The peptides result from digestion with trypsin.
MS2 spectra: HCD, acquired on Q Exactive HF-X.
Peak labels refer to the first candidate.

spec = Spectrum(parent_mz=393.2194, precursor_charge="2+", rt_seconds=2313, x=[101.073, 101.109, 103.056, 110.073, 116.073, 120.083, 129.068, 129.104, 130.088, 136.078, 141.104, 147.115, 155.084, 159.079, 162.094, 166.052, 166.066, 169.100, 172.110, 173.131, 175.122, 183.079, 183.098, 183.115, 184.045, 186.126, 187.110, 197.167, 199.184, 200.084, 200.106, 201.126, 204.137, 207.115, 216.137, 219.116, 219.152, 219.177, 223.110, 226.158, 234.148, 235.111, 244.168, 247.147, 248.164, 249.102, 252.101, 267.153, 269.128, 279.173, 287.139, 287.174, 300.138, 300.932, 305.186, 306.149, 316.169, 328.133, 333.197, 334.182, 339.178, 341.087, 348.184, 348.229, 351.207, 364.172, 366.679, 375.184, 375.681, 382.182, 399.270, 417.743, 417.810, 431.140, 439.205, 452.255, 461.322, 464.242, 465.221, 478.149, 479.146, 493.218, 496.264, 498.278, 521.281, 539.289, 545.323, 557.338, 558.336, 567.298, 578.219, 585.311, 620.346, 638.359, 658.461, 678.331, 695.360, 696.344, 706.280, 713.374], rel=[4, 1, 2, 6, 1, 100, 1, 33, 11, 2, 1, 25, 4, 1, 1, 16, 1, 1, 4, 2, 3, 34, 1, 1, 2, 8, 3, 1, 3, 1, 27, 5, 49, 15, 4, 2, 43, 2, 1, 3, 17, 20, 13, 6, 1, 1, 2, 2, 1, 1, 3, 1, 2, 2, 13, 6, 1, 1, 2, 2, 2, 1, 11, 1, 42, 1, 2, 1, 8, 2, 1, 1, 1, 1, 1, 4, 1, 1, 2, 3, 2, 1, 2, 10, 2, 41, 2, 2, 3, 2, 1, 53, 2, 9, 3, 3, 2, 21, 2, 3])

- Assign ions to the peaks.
  147.115 (y1 +K); 234.148 (y2 +S); 305.186 (y3 +A); 452.255 (y4 +F); 539.289 (y5 +S); 638.359 (y6 +V); 247.147 (b2 +FV); 334.182 (b3 +S); 129.104 (y1-H2O); 130.088 (y1-NH3); 216.137 (y2-H2O); 287.174 (y3-H2O); 521.281 (y5-H2O); 620.346 (y6-H2O); 316.169 (b3-H2O); 219.152 (a2); 306.149 (int. SFA); 101.109 (Imm-K); 120.083 (Imm-F)

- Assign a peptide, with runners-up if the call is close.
    FVSFASK	0.99
Likely interfering peptide: AQSFFGK [z=2] - 200.106 (b2); 204.137 (y2); 287.139 (b3); 351.207 (y3); 498.278 (y4); 585.311 (y5); 713.374 (y6)